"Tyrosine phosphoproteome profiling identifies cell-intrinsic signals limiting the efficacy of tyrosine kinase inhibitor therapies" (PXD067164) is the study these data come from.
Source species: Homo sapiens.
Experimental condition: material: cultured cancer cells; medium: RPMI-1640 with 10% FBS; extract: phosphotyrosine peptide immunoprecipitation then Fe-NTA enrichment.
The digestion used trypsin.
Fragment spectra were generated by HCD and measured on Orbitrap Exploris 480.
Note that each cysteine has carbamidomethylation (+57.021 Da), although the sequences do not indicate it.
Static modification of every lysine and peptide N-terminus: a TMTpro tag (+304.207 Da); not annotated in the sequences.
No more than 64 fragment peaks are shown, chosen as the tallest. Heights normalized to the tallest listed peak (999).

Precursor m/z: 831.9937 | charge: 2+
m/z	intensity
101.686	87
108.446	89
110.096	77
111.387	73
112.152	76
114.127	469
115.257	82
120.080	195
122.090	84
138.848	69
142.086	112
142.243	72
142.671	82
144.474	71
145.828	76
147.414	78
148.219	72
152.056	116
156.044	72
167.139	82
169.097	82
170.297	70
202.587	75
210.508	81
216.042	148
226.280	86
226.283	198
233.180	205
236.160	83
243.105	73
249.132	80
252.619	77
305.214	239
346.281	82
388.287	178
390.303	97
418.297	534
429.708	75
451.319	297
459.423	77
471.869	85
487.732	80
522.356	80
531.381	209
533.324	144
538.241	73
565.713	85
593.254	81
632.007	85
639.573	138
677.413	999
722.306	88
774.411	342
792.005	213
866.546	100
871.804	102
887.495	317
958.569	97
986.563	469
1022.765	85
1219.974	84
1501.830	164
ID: LIY(ph)LVPEK - firm
Precursor mass error: +4.5 ppm
Intensity explained: 41%
Measured neutral mass: 1661.973 Da
What each peak is:
216.04,imm Y(ph)
305.21,tag ion
390.30,a1
418.30,b1
451.32,y1
531.38,b2
677.41,y3
774.41,b3
887.50,b4
958.57,a5
986.56,b5